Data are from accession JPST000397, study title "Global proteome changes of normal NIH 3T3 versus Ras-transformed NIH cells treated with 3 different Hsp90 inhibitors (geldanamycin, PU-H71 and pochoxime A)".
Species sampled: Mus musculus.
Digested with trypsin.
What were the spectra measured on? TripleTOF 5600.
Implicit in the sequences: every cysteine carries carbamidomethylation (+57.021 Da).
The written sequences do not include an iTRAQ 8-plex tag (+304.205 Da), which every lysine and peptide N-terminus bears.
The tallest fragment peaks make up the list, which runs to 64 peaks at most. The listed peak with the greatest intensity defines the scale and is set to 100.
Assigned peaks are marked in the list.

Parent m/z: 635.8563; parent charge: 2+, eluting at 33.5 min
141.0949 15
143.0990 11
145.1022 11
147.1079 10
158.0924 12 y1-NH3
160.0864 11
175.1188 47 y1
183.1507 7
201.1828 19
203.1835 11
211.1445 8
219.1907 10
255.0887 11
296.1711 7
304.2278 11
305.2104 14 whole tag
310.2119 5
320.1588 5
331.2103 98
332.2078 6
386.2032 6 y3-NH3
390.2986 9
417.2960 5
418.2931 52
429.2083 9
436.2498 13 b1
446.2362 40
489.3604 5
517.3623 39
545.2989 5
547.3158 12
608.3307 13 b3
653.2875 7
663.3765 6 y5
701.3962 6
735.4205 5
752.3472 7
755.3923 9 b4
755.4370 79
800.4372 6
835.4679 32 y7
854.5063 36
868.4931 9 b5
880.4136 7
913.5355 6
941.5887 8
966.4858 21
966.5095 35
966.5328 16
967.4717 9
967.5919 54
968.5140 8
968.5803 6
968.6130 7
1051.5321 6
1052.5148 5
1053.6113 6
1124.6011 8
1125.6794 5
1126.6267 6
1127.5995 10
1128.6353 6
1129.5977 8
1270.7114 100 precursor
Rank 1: MTAFIVER
How sure: 90%
Runners-up: none
Mods: only the fixed ones
Molecular formula: C50[13C]7H95N14[15N]O15S
Mass error: -6.1 ppm
Matched intensity: 24%
Bonds covered: 5 of 7